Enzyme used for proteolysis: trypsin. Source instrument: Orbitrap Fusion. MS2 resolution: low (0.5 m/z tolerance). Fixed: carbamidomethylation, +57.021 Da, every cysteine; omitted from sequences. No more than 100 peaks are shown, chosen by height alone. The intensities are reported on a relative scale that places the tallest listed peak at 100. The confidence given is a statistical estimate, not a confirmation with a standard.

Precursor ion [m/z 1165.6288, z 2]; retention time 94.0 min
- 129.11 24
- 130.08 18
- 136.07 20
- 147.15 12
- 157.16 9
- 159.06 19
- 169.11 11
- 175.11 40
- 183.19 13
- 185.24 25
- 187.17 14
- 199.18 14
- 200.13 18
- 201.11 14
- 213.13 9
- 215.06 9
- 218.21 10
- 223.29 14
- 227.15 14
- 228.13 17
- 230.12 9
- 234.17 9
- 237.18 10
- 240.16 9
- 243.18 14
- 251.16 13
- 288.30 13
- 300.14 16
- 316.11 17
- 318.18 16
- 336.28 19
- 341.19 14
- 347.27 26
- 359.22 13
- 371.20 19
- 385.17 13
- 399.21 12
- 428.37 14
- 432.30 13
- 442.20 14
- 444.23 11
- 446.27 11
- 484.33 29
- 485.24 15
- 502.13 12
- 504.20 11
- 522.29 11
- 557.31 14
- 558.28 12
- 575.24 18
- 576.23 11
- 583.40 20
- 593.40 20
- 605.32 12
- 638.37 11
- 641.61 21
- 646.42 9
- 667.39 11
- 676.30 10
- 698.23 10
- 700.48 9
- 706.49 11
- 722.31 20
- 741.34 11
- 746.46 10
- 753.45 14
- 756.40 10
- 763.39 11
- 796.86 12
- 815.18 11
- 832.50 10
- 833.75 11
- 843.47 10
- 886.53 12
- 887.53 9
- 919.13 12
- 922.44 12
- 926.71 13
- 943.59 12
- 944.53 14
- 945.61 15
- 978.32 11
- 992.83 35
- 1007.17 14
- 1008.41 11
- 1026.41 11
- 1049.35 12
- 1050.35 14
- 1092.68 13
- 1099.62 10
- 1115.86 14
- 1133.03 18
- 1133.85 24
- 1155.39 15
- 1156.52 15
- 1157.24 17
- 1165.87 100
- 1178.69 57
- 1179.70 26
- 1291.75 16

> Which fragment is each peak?
1178.69 y_11, 175.11 a_2, 992.83 b_19 2+, 484.33 y_4, 347.27 y_3, 1179.70 y_11 isotope, 129.11 y_1-H2O, 583.40 y_5, 722.31 b_7-H2O, 593.40 b_6, 575.24 b_6-H2O, 318.18 b_3, 300.14 b_3-H2O, 1291.75 y_12, 753.45 y_7, 1007.17 y_19 2+, 147.15 y_1, 504.20 b_5-H2O, 522.29 b_5, 746.46 y_14 2+, 646.42 y_12 2+, 234.17 y_2

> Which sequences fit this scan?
{"TTDFGAFVSLLPGRDGLVHISK": "99%"}

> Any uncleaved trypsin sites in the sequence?
No cut occurred after R14, so the count is 1.

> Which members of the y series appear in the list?
y1, y2, y3, y4, y5, y7, y11, y12, y14 and y19.

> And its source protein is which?
Polyribonucleotide nucleotidyltransferase (pnp, A0QVQ5), residues 673 to 694.